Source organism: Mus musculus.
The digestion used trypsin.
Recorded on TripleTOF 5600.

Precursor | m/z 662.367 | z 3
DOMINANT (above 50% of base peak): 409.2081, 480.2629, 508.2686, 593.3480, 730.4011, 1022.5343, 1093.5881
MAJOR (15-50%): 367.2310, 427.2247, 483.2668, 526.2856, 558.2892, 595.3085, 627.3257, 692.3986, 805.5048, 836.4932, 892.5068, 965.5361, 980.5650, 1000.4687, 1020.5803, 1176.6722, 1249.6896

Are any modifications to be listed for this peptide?
Yes. To be listed: carbamidomethylation on C12.

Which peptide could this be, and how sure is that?
1. ESPLVPIGVAGC(+57.02)LVIAAYR - almost certain, 99%

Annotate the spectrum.
y4 480.2629, y5 593.3480, y6 692.3986, y7 805.5048, y8 965.5361, y8²⁺ 483.2668, y9 1022.5343, y10 1093.5881, y12 1249.6896, y14²⁺ 730.4011, y16²⁺ 836.4932, b4 427.2247, b5 526.2856, b9 892.5068, b11 1020.5803, b4-H2O 409.2081, b5-H2O 508.2686

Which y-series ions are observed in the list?
y4, y5, y6, y7, y8, y9, y10, y12, y14 and y16.